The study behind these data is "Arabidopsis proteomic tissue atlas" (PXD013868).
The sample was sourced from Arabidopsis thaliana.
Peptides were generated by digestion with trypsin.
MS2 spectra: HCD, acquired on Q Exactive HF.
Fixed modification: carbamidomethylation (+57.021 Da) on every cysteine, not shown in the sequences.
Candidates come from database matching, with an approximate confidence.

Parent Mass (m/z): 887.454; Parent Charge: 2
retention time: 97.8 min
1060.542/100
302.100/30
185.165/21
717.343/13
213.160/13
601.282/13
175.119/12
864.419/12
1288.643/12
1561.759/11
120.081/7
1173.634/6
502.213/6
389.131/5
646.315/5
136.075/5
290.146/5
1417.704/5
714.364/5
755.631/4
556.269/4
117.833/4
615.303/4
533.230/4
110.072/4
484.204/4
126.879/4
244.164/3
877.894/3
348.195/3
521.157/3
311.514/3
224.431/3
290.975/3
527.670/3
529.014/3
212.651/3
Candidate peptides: {"VLGSEDLPVFALQDDR": "99%"}
Modified residues: none | Molecular formula: C78H124N20O27 | Calculated mass: 1772.8945 Da | Explained intensity: 68% | Cleavages seen: 10 of 15 | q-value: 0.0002 | Neutral mass: 1772.893 Da | Order taken from the database: V1-L2, G3-S4, P8-V9, F10-A11, Q13-D14
Fragment ions:
1060.542/100 = y9
302.100/30 = unassigned
185.165/21 = a2
717.343/13 = unassigned
213.160/13 = b2
601.282/13 = b6
175.119/12 = y1
864.419/12 = y7
1288.643/12 = y11
1561.759/11 = y14
120.081/7 = immonium F
1173.634/6 = y10
502.213/6 = unassigned
389.131/5 = GSED internal
646.315/5 = y5
136.075/5 = unassigned
290.146/5 = y2
1417.704/5 = y12
714.364/5 = b7
755.631/4 = unassigned
556.269/4 = unassigned
117.833/4 = unassigned
615.303/4 = unassigned
533.230/4 = y4
110.072/4 = unassigned
484.204/4 = unassigned
126.879/4 = unassigned
244.164/3 = unassigned
877.894/3 = unassigned
348.195/3 = unassigned
521.157/3 = unassigned
311.514/3 = unassigned
224.431/3 = unassigned
290.975/3 = unassigned
527.670/3 = unassigned
529.014/3 = unassigned
212.651/3 = unassigned